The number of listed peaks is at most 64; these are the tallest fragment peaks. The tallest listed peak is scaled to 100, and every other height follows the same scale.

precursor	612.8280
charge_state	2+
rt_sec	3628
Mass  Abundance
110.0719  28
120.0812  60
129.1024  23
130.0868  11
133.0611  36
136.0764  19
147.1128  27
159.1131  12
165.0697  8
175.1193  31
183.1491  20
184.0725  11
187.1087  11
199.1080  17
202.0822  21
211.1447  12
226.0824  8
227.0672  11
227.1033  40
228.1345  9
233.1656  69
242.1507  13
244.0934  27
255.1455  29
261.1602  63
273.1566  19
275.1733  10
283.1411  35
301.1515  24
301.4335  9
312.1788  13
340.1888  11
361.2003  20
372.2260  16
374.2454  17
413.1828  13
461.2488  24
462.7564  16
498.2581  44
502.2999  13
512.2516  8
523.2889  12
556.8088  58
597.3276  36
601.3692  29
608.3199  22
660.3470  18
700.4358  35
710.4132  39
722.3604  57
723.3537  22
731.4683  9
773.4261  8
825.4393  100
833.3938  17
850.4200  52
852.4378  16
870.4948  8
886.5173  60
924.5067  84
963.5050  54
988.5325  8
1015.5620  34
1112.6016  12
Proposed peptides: {"GGSVVDLVHWR": "high"}
Calculated mass: 1223.6411 Da; Mass error: +0.3 ppm; Matched intensity: 30%; Cleavages seen: 8 of 10; Protein: Reticulon (rtn1a, F1Q8T8); Residues: 2-12; Organism: Danio rerio; Observed mass: 1223.641 Da
Ion assignments: y1 at 175.12, y2 at 361.20, y3 at 498.26, y4 at 597.33, y5 at 710.41, y6 at 825.44, y7 at 924.51, y7^2+ at 462.76, b3 at 202.08, b4 at 301.15, b3-H2O at 184.07, b4-H2O at 283.14, a4 at 273.16, immonium H at 110.07
Probable co-eluting peptide: LPEWVVQVQK [z=2] - y1 at 147.11, b2 at 211.14, y2 at 275.17, b3 at 340.19, y4 at 502.30, y5 at 601.37, y6 at 700.44, y7 at 886.52, y8 at 1015.56

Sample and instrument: The sample under study is from Danio rerio. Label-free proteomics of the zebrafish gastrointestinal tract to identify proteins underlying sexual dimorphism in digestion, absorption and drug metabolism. Experimental condition: material: gastrointestinal tract. Protein digestion was performed with trypsin. Instrument used: Q Exactive HF. Fragmentation used: HCD.